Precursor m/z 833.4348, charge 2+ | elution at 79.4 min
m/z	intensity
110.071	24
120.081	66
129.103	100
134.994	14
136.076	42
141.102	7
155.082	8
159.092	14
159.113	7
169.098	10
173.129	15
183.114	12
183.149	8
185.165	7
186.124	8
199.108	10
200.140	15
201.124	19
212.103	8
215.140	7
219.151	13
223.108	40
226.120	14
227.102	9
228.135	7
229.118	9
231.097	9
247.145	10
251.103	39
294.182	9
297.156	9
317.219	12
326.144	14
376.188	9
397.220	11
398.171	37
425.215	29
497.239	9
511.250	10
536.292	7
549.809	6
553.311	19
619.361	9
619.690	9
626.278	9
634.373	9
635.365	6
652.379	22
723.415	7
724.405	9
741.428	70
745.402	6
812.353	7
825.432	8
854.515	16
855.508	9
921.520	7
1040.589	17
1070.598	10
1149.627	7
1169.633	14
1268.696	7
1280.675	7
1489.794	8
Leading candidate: SYFVEWIPNNVKVA
Posterior probability: 99%
Precursor mass error: -0.7 ppm | Explained intensity: 56% | Cleavages seen: 7 of 13 | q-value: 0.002 | Residues the ladder does not order: S1-Y2, P8-V11, K12-A14
Peak identities:
110.071	24	none
120.081	66	Imm-F
129.103	100	none
134.994	14	none
136.076	42	Imm-Y
141.102	7	none
155.082	8	none
159.092	14	Imm-W
159.113	7	none
169.098	10	none
173.129	15	none
183.114	12	none
183.149	8	none
185.165	7	none
186.124	8	none
199.108	10	none
200.140	15	none
201.124	19	internal VE-CO
212.103	8	internal PN
215.140	7	none
219.151	13	internal FV-CO
223.108	40	a_2
226.120	14	none
227.102	9	none
228.135	7	none
229.118	9	internal VE
231.097	9	none
247.145	10	internal FV
251.103	39	b_2
294.182	9	none
297.156	9	none
317.219	12	y_3
326.144	14	internal PNN
376.188	9	internal FVE
397.220	11	none
398.171	37	b_3
425.215	29	internal PNNV
497.239	9	b_4
511.250	10	none
536.292	7	none
549.809	6	none
553.311	19	internal PNNVK
619.361	9	none
619.690	9	none
626.278	9	b_5
634.373	9	none
635.365	6	none
652.379	22	internal PNNVKV
723.415	7	none
724.405	9	y_7-NH3
741.428	70	y_7
745.402	6	none
812.353	7	b_6
825.432	8	none
854.515	16	y_8
855.508	9	none
921.520	7	none
1040.589	17	y_9
1070.598	10	none
1149.627	7	none
1169.633	14	y_10
1268.696	7	y_11
1280.675	7	none
1489.794	8	none

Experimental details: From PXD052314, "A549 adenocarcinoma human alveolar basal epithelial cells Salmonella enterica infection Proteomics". The study's record names Escherichia coli and Homo sapiens. Sample conditions: strain: A549; material: cells. The spectra come from peptides that were not subjected to protease digestion. Mass spectrometer: Orbitrap Exploris 480. Fragmentation method: HCD.